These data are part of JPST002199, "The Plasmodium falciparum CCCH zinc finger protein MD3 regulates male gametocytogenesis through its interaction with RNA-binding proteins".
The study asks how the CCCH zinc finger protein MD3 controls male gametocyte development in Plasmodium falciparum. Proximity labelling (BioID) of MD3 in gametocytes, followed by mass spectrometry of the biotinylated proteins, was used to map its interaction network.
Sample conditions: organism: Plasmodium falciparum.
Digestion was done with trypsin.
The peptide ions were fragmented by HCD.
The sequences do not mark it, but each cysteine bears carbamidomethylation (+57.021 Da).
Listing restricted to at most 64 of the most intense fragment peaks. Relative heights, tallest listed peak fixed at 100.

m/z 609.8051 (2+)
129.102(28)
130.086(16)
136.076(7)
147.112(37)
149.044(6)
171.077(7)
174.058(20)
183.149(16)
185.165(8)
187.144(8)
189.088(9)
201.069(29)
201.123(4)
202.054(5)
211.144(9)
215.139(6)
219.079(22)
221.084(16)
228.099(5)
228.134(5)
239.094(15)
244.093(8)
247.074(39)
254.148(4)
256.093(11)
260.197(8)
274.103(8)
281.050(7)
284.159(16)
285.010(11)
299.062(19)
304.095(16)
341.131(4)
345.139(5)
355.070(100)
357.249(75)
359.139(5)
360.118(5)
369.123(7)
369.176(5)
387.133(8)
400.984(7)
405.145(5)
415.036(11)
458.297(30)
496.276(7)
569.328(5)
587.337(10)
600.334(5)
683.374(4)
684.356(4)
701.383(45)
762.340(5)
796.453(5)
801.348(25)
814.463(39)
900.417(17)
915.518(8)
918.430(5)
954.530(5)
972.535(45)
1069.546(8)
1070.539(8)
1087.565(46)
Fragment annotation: y(1)-H2O at 129.102, y(1)-NH3 at 130.086, y(1) at 147.112, int PI-CO at 183.149, int TL-CO at 187.144, int PI at 211.144, int TL at 215.139, a(2) at 219.079, int LN at 228.134, int NE at 244.093, b(2) at 247.074, int DGT-H2O at 256.093, y(2) at 260.197, int DGT at 274.103, b(3) at 304.095, int NET at 345.139, y(3) at 357.249, b(4)-H2O at 387.133, b(4) at 405.145, y(4) at 458.297, y(5)-H2O at 569.328, y(5) at 587.337, y(6)-H2O at 683.374, y(6)-NH3 at 684.356, y(6) at 701.383, y(7)-H2O at 796.453, y(7) at 814.463, y(8) at 915.518, y(9)-H2O at 954.530, y(9) at 972.535, y(10)-H2O at 1069.546, y(10)-NH3 at 1070.539, y(10) at 1087.565
Rank 1: MDGTLNETPIK
Confidence: 85%
Lower-ranked matches: MDGTLNETPLK (confidence 15%)
Leucine and isoleucine cannot be told apart here.
Modifications: none | Formula: C51H87N13O19S | Precursor error: -0.4 ppm | Explained intensity: 60% | Cleavages seen: 10 of 10 | Neutral mass: 1217.596 Da | Residues whose order the peaks leave open: none